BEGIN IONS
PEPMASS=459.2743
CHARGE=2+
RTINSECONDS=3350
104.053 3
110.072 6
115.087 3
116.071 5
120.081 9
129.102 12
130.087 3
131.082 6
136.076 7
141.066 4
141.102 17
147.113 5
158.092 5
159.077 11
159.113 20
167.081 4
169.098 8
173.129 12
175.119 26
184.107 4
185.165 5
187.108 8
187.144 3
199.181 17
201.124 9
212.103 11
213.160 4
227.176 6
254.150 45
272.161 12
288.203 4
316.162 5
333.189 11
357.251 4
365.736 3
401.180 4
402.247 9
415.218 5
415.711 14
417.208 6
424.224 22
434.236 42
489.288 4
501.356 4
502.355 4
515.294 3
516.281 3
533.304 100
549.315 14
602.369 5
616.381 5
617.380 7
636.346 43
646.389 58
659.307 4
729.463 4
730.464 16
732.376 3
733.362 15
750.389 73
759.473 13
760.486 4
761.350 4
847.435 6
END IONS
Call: ASIIVTGTR - 70%; ASLIVTGTR - 25%
The sequence fits with Ile and with Leu.
Peak labels for the leading candidate: a2 131.082; b2-H2O 141.066; y1-NH3 158.092; b2 159.077; int(SI-CO) 173.129; y1 175.119; int(IV-CO) 185.165; int(II-CO) 199.181; int(SI) 201.124; int(IV) 213.160; int(II) 227.176; b3-H2O 254.150; b3 272.161; y3-NH3 316.162; y3 333.189; y4-NH3 417.208; y4 434.236; y5-H2O 515.294; y5-NH3 516.281; y5 533.304; y6 646.389; y7 759.473
Probable co-eluting peptide: APNSFNLR, 2+, precursor 459.74. Ions: b2 169.098; y2 288.203; y3 402.247; y4 549.315; y5 636.346; y6 750.389

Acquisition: Origin (species): Dreissena rostriformis bugensis. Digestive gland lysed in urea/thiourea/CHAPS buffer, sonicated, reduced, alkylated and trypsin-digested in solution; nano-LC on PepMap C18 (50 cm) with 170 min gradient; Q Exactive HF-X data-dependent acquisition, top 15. Experimental condition: material: digestive gland. The digesting enzyme was trypsin. Acquired on Q Exactive HF-X.